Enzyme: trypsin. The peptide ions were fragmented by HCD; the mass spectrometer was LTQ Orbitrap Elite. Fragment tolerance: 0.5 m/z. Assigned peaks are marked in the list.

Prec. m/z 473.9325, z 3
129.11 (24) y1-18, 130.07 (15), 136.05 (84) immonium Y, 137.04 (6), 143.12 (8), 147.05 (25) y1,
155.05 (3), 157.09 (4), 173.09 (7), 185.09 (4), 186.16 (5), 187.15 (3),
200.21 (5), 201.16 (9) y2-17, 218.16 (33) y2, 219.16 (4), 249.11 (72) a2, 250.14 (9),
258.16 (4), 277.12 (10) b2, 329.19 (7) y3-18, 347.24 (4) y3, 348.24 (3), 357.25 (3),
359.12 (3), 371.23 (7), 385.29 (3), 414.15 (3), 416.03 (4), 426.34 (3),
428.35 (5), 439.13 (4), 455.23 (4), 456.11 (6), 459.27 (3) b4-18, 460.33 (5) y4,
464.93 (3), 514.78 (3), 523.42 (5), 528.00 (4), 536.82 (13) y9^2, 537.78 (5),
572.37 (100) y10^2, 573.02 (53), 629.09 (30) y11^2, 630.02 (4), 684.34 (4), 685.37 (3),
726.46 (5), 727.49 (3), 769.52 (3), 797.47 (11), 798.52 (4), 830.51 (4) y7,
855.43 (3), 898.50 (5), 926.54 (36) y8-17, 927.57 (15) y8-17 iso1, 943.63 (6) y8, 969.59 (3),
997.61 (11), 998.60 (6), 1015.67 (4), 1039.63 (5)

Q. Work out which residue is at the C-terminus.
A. Lysine [K].

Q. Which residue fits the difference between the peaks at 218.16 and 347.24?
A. A difference of 129.08 is observed; it matches glutamate (E), residue mass 129.04.

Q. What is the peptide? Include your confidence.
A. YIAEIDRVIEAK
How sure: 99%

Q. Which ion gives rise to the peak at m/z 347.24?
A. Peak at m/z 347.24, assigned y3: the last 3 residues (EAK), charge 1+.

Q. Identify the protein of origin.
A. Ribosome-recycling factor (frr, B8I6D5, Ruminiclostridium cellulolyticum), residues 167 to 178.

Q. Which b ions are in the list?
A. b2.